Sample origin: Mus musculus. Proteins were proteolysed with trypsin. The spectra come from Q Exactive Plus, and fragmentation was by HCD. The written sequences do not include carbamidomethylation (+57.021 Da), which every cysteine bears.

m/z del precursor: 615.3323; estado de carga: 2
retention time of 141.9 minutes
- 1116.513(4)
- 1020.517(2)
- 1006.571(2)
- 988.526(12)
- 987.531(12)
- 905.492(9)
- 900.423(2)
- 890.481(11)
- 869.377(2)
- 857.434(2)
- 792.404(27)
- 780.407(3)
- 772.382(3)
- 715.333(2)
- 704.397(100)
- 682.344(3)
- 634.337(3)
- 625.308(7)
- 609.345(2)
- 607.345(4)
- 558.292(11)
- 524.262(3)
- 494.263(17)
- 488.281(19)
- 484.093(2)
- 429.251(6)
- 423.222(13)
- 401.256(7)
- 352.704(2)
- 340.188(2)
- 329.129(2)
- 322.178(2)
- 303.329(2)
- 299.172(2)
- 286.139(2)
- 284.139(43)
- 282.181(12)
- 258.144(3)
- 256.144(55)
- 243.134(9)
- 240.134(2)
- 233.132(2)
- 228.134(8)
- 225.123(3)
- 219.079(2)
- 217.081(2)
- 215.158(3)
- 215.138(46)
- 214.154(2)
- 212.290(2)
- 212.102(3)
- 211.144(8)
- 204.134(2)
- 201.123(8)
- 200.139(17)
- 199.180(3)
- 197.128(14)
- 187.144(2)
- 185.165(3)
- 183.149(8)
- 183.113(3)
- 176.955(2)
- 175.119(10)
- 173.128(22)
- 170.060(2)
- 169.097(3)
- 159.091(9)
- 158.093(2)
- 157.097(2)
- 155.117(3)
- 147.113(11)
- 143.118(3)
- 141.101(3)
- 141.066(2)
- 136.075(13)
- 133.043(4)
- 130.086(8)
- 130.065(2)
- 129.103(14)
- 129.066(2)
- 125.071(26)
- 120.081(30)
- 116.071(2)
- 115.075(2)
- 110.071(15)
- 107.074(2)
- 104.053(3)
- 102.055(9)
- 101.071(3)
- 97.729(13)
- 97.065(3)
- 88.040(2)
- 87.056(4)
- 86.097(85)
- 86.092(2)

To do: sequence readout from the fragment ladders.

The uncharged mass of the precursor at m/z 615.3323 (2+) is 1228.650 Da.

The y-ion series, read from the C-terminus, with a start of 19.018 (water plus a proton):
y1 147.113: +128.095 = K
y3 423.222: +276.109 = maybe E + F; order not shown
y4 494.263: +71.041 = A
y5 607.345: +113.082 = L/I
y6 704.397: +97.052 = P
y7 890.481: +186.084 = W
y8 987.531: +97.050 = P
Step from the final y ion to the whole peptide (MH+): 242.13 = maybe E + L/I, or K + N; order not shown

b ions in order from the N-terminus, measured from a proton (1.007):
b2 243.134: +242.127 = maybe E + L/I, or K + N; order not shown
b3 340.188: +97.054 = P

Sequence with mass gaps: <gap 242.127>PWPLA<gap 276.109>K. L = Leu or Ile.

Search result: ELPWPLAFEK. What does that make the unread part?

242.127 Da is EL, whose residues add up to 242.127.
276.109 Da is FE, whose residues add up to 276.111.
The peptide's calculated mass is 1228.649 Da.

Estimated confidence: 99%
Fragment ions: 704.40 = y6; 86.10 = imm(L/I); 256.14 = int(PW-CO); 215.14 = a2; 284.14 = int(PW); 120.08 = imm(F); 494.26 = y4; 129.10 = y1-H2O; 423.22 = y3; 282.18 = int(PLA); 988.53 = y8 13C; 987.53 = y8; 890.48 = y7; 558.29 = int(PLAFE); 147.11 = y1; 159.09 = imm(W); 102.06 = a1; 243.13 = b2; 130.09 = y1-NH3; 183.15 = int(LP-CO); 211.14 = int(LP); 429.25 = int(PLAF); 607.35 = y5; 225.12 = b2-H2O; 258.14 = y2-H2O; 352.70 = y6²⁺; 340.19 = b3; 322.18 = b3-H2O